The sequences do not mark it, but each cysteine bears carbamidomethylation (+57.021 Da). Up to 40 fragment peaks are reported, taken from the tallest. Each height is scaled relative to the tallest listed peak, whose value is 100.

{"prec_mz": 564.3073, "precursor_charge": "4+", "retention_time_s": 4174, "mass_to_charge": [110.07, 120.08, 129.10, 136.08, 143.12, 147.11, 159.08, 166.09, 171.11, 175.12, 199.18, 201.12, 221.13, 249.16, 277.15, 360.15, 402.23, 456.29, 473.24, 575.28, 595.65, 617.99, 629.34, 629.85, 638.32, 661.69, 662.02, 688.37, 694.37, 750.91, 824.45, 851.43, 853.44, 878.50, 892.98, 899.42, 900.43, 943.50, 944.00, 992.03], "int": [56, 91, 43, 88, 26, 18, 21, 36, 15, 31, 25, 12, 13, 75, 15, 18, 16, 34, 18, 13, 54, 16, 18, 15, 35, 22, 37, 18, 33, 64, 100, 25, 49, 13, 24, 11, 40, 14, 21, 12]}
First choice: TGIPTHFIELLNDREMLVR
Confidence: 0.99
Modified residues: none
Chemical formula: C100H164N28O29S
Theoretical neutral mass: 2253.1940 Da
Matched intensity: 53%
Backbone bonds with an ion: 10 of 18
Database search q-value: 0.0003
Order not fixed by the main ion series: T1-G2, L10-D13, R14-V18
Peaks accounted for: y13^2 824.45, immonium F 120.08, y12^2 750.91, immonium H 110.07, y14^3 595.65, y16^3 isotope 662.02, y11^2 694.37, y1 175.12, internal GI-CO 143.12, y14^2 892.98, y16^3 661.69, y15^2 isotope 944.00, b2 159.08, y15^3 629.34, internal EMLV 473.24, y6^2 402.23, internal GI 171.11, y10^2 629.85, y15^2 943.50, y16^2 992.03

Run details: Proteins were proteolysed with trypsin. The measurements used Orbitrap Exploris 480 as the mass spectrometer and HCD for fragmentation.